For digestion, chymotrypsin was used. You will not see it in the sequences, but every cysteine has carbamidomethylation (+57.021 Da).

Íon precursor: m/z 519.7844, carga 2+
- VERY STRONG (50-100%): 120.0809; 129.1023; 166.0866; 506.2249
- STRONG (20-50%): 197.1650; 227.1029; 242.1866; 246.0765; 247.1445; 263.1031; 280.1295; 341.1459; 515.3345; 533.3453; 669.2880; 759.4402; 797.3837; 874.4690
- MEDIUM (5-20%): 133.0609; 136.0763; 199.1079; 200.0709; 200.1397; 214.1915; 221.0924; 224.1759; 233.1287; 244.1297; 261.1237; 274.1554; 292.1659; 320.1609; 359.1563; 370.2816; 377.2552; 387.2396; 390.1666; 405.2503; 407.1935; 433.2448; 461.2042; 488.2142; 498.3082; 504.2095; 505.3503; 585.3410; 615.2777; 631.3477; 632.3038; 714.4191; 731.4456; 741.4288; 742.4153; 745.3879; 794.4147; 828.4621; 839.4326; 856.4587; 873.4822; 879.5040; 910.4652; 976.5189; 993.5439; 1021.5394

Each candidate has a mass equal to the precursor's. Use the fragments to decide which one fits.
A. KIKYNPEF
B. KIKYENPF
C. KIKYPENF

Candidate C, KIKYPENF. b and y ion matches: 9 for A, 9 for B and 11 for C.

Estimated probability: 99%
Explained peaks:
- Imm-F, 120.0809
- Imm-Y, 136.0763
- y1, 166.0866
- int(PE-CO), 199.1079
- a2, 214.1915
- b2-H2O, 224.1759
- int(PE), 227.1029
- int(YP-CO), 233.1287
- b2, 242.1866
- int(YP), 261.1237
- y2-NH3, 263.1031
- y2, 280.1295
- int(KY), 292.1659
- int(PEN), 341.1459
- b3, 370.2816
- int(YPE), 390.1666
- int(IKY), 405.2503
- y4-H2O, 488.2142
- int(YPEN), 504.2095
- a4, 505.3503
- y4, 506.2249
- b4-H2O, 515.3345
- b4, 533.3453
- y5, 669.2880
- a6, 731.4456
- b6-H2O, 741.4288
- b6-NH3, 742.4153
- b6, 759.4402
- y6, 797.3837
- b7-NH3, 856.4587
- b7, 873.4822
- y7, 910.4652